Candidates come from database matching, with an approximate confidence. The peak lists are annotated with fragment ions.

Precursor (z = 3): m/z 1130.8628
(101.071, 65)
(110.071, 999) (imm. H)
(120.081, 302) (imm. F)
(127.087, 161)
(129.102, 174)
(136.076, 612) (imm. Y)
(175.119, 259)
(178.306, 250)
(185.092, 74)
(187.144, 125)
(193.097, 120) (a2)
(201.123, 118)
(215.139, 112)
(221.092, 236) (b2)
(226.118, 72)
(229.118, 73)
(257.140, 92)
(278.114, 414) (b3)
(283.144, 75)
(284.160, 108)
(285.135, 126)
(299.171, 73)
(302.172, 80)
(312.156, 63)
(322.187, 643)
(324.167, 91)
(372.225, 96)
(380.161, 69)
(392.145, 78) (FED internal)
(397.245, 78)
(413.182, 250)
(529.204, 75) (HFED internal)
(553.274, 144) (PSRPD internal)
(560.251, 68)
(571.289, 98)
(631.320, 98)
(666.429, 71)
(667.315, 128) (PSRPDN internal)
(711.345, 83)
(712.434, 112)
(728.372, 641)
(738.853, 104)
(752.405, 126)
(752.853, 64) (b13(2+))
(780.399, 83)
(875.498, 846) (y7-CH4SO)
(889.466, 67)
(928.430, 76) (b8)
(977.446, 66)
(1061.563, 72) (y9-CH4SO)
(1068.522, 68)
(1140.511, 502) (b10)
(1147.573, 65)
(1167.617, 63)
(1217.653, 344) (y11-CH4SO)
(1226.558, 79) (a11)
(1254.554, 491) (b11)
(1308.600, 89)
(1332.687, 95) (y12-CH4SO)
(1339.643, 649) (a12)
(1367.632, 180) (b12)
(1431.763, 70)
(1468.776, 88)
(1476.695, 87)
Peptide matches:
1) YGGYFPSRPDNIHFEDVDGVADIRDM(ox)LLY (prob. 65%)
Measured neutral mass: 3389.567 Da

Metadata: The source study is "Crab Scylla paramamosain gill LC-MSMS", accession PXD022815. Organism(s): Scylla paramamosain. For digestion, trypsin was used. Measured on Orbitrap Fusion Lumos (HCD).